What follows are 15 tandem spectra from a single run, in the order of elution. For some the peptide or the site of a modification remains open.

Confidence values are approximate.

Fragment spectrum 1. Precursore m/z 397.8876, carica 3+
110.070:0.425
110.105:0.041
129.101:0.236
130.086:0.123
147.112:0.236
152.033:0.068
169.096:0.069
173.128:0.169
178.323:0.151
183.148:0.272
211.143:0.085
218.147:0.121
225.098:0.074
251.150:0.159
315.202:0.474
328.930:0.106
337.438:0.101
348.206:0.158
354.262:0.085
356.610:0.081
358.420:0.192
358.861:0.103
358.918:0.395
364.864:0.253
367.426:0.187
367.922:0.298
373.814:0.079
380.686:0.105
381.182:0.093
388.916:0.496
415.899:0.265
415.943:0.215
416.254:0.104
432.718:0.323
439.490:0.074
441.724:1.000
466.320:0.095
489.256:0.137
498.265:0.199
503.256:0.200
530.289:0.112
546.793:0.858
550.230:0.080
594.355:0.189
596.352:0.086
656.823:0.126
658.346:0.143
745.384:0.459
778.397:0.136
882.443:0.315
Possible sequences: {"VPLHSQNTPAK": 0.99}
Assignments:
mz,ion
110.070,immonium H
129.101,y1-H2O
130.086,y1-NH3
147.112,y1
169.096,PA internal
183.148,PL-CO internal
211.143,PL internal
218.147,y2
225.098,HS internal
251.150,LH internal
315.202,y3
364.864,y10^3+
416.254,y4
432.718,y8-H2O^2+
441.724,y8^2+
489.256,y9-H2O^2+
498.265,y9^2+
530.289,y5
546.793,y10^2+
658.346,y6
745.384,y7
882.443,y8

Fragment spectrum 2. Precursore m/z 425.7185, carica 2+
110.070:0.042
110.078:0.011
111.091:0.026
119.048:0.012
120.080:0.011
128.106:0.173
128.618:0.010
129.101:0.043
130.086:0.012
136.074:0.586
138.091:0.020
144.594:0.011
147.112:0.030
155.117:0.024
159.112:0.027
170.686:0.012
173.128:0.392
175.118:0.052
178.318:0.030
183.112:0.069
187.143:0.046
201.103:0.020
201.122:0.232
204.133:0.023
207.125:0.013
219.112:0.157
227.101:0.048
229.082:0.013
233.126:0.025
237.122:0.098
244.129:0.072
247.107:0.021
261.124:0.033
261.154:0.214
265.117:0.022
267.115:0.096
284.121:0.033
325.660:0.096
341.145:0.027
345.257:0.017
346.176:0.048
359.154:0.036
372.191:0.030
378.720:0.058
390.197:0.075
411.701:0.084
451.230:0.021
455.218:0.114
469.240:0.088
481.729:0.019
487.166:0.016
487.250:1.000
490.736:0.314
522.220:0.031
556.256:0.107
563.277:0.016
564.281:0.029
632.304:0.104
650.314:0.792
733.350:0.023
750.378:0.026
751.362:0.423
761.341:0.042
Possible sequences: {"VTYPEGGK": 0.99}
Assignments:
mz,ion
129.101,y1-H2O
130.086,y1-NH3
136.074,immonium Y
147.112,y1
173.128,a2
183.112,b2-H2O
201.122,b2
204.133,y2
227.101,PE internal
233.126,YP-CO internal
237.122,TY-CO internal
244.129,y5^2+
247.107,TY-H2O internal
261.124,YP internal
261.154,y3
265.117,TY internal
284.121,PEG internal
325.660,y6^2+
341.145,PEGG internal
346.176,b3-H2O
372.191,y4-H2O
390.197,y4
469.240,y5-H2O
487.250,y5
632.304,y6-H2O
650.314,y6
733.350,y7-H2O
751.362,y7

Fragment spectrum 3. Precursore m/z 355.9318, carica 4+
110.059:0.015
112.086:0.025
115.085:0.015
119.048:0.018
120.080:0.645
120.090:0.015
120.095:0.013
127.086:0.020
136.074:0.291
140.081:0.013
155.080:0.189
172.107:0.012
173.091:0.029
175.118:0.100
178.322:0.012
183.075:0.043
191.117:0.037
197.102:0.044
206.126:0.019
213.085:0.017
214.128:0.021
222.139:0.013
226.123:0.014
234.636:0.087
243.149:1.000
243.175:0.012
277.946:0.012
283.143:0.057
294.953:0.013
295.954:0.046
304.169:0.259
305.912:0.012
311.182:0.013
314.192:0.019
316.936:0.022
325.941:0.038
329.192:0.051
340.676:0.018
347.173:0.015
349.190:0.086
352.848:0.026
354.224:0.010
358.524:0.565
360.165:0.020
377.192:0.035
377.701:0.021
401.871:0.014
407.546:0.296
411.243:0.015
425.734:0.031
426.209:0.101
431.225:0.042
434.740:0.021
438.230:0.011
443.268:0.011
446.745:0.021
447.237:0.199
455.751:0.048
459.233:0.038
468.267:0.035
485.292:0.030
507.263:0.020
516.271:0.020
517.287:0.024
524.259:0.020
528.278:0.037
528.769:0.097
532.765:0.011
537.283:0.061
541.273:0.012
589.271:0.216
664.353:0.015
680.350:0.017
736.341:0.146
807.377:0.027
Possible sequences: {"EAFYGRPDGPRR": 0.95}
Assignments:
mz,ion
112.086,immonium R-NH3
120.080,immonium F
127.086,GP-CO internal
136.074,immonium Y
155.080,GP internal
173.091,a2
175.118,y1
183.075,b2-H2O
206.126,y3-NH3^2+
213.085,PD internal
214.128,GR internal
234.636,y4-NH3^2+
243.149,y4^2+
304.169,y8^3+
305.912,y10^4+
311.182,GRP internal
314.192,y2-NH3
340.676,y6-NH3^2+
349.190,y6^2+
358.524,y9^3+
377.192,YGR internal
407.546,y10^3+
411.243,y3-NH3
426.209,GRPD internal
431.225,y11^3+
446.745,y8-H2O^2+
447.237,y8-NH3^2+
455.751,y8^2+
468.267,y4-NH3
485.292,y4
524.259,FYGR internal
528.278,y9-H2O^2+
528.769,y9-NH3^2+
537.283,y9^2+
680.350,y6-NH3

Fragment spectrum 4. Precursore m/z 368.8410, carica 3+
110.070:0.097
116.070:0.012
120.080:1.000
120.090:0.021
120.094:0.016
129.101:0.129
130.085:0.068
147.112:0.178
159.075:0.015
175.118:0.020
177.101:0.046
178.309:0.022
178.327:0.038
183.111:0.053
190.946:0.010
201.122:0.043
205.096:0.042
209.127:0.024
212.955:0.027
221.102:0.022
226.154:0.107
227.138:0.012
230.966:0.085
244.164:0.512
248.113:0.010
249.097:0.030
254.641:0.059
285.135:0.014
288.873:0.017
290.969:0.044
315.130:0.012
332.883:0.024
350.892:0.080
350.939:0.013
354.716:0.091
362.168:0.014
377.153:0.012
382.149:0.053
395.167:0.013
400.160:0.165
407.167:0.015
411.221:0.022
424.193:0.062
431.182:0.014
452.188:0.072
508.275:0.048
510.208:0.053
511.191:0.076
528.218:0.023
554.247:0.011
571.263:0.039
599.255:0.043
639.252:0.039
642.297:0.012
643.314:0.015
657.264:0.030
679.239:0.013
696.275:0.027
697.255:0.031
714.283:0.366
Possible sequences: {"FGEQHFDPK": 0.70, "anything else": 0.30}
Assignments:
mz,ion
110.070,immonium H
120.080,immonium F
129.101,y1-H2O
130.085,y1-NH3
147.112,y1
177.101,a2
205.096,b2
226.154,y2-H2O
227.138,y2-NH3
244.164,y2
285.135,HF internal
315.130,GEQ internal
377.153,EQH-H2O internal
395.167,EQH internal
400.160,HFD internal
431.182,b7^2+
452.188,GEQH internal
528.218,QHFD internal
599.255,b5
643.314,y5

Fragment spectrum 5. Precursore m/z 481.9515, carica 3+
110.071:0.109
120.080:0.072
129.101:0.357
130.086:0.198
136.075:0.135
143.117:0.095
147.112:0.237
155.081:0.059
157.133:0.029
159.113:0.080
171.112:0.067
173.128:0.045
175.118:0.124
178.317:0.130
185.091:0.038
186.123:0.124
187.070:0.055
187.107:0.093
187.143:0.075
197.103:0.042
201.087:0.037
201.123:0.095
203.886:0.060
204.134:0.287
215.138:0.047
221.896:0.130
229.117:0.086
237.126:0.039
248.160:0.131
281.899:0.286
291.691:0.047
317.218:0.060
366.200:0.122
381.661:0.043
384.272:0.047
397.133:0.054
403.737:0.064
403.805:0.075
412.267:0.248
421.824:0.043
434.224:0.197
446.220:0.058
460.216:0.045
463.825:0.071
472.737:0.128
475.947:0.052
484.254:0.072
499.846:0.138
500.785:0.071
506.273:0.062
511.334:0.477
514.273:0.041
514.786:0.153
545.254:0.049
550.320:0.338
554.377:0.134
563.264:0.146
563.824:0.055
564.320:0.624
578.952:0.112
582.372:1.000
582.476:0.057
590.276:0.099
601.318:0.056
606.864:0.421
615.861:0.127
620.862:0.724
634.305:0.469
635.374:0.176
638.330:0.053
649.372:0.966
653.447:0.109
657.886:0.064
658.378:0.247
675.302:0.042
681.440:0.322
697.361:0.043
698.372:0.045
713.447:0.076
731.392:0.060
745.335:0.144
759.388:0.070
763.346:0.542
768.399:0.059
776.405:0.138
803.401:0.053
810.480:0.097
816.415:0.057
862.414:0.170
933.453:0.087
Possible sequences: {"GRYPTRPTVVLGK": 0.90}
Assignments:
mz,ion
129.101,y1-H2O
130.086,y1-NH3
136.075,immonium Y
147.112,y1
159.113,y3^2+
186.123,y2-H2O
187.107,y2-NH3
197.103,b2-NH3
204.134,y2
229.117,b4-NH3^2+
317.218,y3
366.200,b6^2+
475.947,parent-H2O^3+
506.273,b9-NH3^2+
514.786,b9^2+
564.320,b10^2+
606.864,y11-H2O^2+
615.861,y11^2+
620.862,b11^2+
649.372,b12^2+
713.447,y7
731.392,b6
Likely also present: RAAIVAVEAEGETK (3+, m/z 481.93): y2 248.160, b4 412.267, y4 434.224, b5 511.334, y5 563.264, b6 582.372, y6 634.305, b7 681.440, y7 763.346, b8 810.480, y8 862.414, y9 933.453

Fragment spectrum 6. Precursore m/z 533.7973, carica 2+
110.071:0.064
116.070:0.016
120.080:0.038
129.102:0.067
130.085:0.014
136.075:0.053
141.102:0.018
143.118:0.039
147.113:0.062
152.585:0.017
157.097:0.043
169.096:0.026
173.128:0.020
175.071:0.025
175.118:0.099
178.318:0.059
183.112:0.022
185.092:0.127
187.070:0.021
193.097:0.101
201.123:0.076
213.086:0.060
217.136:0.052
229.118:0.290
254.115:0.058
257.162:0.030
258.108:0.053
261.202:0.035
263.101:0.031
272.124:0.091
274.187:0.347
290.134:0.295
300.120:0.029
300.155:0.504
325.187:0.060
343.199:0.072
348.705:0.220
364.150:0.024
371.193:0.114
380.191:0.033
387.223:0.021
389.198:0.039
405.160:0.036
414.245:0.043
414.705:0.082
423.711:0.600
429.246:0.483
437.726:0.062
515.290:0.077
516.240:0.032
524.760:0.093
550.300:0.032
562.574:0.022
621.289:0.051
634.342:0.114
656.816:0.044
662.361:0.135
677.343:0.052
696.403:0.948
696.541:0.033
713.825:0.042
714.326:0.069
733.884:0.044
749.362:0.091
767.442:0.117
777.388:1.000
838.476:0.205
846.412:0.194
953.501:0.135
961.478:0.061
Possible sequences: {"LDAPPSTLPR": 0.40, "anything else": 0.60}
Assignments:
mz,ion
175.118,y1
201.123,a2
229.118,b2
300.155,b3
767.442,y7
838.476,y8
953.501,y9

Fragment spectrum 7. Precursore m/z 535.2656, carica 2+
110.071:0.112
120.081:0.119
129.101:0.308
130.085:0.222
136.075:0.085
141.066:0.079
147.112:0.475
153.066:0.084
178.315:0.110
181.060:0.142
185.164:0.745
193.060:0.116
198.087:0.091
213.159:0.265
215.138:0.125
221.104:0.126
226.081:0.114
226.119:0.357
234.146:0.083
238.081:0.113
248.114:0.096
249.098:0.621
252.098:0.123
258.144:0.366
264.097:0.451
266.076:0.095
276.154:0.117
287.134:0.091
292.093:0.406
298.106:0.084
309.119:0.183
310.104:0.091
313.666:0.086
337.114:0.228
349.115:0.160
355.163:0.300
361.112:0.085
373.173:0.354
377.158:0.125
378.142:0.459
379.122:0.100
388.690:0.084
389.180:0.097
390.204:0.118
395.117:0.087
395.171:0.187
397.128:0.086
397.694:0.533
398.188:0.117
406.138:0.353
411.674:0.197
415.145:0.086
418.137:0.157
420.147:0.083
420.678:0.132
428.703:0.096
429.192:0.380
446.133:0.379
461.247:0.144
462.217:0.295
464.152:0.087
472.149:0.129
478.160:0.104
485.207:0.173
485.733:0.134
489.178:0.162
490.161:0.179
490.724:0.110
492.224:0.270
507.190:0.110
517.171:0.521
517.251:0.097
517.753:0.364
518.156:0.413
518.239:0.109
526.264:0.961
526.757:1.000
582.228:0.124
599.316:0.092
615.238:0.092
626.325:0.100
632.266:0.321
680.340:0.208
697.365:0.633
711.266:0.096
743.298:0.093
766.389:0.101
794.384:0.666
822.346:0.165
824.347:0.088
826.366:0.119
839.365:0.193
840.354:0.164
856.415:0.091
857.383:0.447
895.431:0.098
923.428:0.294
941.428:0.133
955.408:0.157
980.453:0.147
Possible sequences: {"KEGEHVNEK": 0.40, "anything else": 0.60}
Assignments:
mz,ion
110.071,immonium H
129.101,y1-H2O
130.085,y1-NH3
147.112,y1
258.144,b2
276.154,y2
313.666,y5^2+
373.173,y3-NH3
388.690,b7-H2O^2+
389.180,b7-NH3^2+
390.204,y3
397.694,b7^2+
398.188,y7-NH3^2+
462.217,b8^2+
526.264,parent-H2O^2+
526.757,parent-NH3^2+
626.325,y5
680.340,b6
766.389,a7
794.384,b7
895.431,a8
923.428,b8
941.428,y8

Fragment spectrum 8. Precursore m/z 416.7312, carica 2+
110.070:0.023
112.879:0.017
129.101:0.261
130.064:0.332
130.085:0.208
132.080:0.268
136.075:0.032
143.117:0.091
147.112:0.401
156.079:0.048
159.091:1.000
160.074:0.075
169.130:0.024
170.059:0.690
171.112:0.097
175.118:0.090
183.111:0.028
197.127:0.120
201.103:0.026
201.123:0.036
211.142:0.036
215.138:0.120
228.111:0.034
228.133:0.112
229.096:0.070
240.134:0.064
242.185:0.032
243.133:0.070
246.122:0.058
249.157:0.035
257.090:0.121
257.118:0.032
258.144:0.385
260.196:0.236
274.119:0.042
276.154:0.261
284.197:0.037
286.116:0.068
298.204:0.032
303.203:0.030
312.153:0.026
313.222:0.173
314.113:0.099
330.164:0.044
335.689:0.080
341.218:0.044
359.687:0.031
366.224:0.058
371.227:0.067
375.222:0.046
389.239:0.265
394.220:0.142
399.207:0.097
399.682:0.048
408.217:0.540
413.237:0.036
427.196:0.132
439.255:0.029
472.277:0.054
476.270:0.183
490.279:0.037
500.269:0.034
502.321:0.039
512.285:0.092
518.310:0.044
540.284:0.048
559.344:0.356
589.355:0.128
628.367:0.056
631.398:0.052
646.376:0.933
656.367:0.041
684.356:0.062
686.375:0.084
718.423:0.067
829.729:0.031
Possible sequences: {"WSGLLEK": 0.98}
Assignments:
mz,ion
129.101,y1-H2O
130.085,y1-NH3
143.117,GL-CO internal
147.112,y1
159.091,immonium W
171.112,GL internal
215.138,LE-CO internal
243.133,LE internal
246.122,a2
258.144,y2-H2O
274.119,b2
276.154,y2
284.197,GLL internal
371.227,y3-H2O
389.239,y3
408.217,parent-NH3^2+
413.237,GLLE internal
502.321,y4
559.344,y5
628.367,y6-H2O
646.376,y6

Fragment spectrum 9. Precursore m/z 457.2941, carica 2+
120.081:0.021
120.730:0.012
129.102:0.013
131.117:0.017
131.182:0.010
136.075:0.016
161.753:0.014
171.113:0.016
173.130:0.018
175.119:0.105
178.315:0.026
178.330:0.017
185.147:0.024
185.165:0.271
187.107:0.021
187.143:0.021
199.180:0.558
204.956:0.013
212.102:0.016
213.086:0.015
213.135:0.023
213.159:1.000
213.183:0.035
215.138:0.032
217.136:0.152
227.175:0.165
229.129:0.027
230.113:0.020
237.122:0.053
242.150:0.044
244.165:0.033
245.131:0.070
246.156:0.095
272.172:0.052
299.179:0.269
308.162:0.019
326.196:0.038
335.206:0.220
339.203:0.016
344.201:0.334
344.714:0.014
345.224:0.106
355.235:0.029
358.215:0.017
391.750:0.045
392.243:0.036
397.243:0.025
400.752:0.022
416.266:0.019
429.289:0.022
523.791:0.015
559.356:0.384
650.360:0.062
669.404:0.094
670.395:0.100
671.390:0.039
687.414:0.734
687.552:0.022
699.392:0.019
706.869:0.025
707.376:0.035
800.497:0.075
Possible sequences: {"LLQTLVAR": 0.90}
Assignments:
mz,ion
171.113,VA internal
175.119,y1
185.165,LV-CO internal
187.143,TL-CO internal
199.180,a2
212.102,QT-H2O internal
213.159,LV internal
215.138,TL internal
227.175,b2
229.129,y2-NH3
230.113,QT internal
242.150,LQ internal
246.156,y2
335.206,y6-H2O^2+
345.224,y3
355.235,b3
391.750,y7-H2O^2+
392.243,y7-NH3^2+
400.752,y7^2+
559.356,y5
669.404,y6-H2O
687.414,y6
800.497,y7

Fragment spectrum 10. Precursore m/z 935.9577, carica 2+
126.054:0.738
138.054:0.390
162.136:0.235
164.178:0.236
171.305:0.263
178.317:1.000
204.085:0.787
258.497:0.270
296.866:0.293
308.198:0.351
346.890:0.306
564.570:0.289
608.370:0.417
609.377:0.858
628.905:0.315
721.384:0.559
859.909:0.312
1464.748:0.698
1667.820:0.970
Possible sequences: no peptide assigned

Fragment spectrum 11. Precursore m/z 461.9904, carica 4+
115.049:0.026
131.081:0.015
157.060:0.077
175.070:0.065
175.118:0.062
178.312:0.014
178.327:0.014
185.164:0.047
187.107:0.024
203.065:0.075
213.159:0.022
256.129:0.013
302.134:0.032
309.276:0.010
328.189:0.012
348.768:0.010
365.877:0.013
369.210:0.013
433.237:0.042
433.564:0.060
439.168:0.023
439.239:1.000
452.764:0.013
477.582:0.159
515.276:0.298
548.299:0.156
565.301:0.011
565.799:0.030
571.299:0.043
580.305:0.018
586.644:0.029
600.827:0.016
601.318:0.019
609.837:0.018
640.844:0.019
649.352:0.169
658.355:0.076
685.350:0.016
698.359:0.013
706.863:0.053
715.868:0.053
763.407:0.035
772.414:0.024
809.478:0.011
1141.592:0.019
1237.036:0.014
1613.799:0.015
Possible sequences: {"SDVLDPALMRPGRFDR": 0.90}
Assignments:
mz,ion
175.070,a2
175.118,y1
185.164,VL-CO internal
203.065,b2
213.159,VL internal
302.134,b3
328.189,DVL internal
439.239,y11^3+
477.582,y12^3+
515.276,y13^3+
548.299,y14^3+
565.301,y9-H2O^2+
565.799,y9-NH3^2+
586.644,y15^3+
600.827,y10-H2O^2+
601.318,y10-NH3^2+
649.352,y11-H2O^2+
658.355,y11^2+
706.863,y12-H2O^2+
715.868,y12^2+
763.407,y13-H2O^2+
772.414,y13^2+

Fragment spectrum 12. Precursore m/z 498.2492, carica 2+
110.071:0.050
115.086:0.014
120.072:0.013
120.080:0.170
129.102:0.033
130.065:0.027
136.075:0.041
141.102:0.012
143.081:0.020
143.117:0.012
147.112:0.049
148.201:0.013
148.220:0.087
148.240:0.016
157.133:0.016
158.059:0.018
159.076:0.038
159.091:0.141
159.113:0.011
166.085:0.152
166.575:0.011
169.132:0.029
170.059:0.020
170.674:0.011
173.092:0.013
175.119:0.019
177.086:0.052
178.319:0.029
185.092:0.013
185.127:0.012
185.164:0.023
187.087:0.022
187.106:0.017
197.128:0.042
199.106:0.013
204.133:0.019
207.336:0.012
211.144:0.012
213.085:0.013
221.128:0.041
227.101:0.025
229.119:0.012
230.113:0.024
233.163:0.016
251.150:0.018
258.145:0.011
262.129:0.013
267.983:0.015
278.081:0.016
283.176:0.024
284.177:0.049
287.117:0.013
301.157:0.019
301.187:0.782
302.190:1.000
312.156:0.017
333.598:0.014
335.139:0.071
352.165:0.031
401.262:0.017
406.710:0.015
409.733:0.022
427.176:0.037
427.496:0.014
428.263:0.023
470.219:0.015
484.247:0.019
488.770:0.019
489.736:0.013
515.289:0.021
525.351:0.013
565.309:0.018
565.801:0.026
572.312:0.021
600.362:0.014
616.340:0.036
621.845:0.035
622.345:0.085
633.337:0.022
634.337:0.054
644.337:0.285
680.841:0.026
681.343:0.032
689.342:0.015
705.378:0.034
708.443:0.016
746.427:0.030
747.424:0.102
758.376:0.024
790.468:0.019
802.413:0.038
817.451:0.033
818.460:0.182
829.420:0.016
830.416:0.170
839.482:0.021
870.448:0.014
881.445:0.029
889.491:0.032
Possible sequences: not identified

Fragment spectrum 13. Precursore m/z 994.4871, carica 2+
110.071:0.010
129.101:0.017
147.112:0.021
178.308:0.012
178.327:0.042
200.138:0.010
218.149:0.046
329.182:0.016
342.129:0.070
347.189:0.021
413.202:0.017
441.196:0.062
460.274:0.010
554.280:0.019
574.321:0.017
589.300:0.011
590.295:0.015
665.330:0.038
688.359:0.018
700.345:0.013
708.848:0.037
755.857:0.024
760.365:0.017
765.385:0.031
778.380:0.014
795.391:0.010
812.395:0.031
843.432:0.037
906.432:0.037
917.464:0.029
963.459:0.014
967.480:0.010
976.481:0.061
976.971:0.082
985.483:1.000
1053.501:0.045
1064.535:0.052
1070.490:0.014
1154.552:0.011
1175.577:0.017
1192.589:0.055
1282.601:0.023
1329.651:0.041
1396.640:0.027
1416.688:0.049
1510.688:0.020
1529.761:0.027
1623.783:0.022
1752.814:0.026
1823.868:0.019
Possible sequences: unidentified

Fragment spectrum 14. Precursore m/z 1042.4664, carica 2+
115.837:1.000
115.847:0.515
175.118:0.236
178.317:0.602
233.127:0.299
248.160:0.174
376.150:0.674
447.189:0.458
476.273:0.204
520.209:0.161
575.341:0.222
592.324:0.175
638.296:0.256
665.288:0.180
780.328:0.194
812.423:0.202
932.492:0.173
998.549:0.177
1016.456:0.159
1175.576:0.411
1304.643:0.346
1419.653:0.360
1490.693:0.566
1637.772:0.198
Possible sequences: not identified

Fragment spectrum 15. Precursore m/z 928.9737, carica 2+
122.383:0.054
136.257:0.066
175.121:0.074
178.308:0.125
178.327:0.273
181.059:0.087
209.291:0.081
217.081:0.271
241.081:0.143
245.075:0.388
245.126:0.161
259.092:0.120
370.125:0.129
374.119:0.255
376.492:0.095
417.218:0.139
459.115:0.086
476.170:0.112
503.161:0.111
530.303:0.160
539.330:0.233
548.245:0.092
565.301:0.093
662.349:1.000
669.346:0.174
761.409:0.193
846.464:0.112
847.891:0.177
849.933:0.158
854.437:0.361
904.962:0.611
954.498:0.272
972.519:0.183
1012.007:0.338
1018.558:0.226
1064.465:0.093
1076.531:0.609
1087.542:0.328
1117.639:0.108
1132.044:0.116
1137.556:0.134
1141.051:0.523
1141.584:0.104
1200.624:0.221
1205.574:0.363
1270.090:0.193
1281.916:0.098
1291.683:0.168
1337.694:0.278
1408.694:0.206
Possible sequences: {"SAPFYSSVTAAIPPFSSK": 0.90}
Assignments:
mz,ion
548.245,b5-H2O
565.301,y5
662.349,y6
846.464,y8
849.933,y16^2+
1018.558,y10
1117.639,y11
1291.683,y13

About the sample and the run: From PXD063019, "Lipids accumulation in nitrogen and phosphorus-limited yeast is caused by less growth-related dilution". The study's record names Yarrowia lipolytica and Rhodotorula toruloides. Sample conditions: strain: IFO0880; material: cells; method: label-free data-dependent acquisition, Orbitrap Fusion Lumos. The enzyme used for digestion was trypsin. Fragmentation was done with HCD.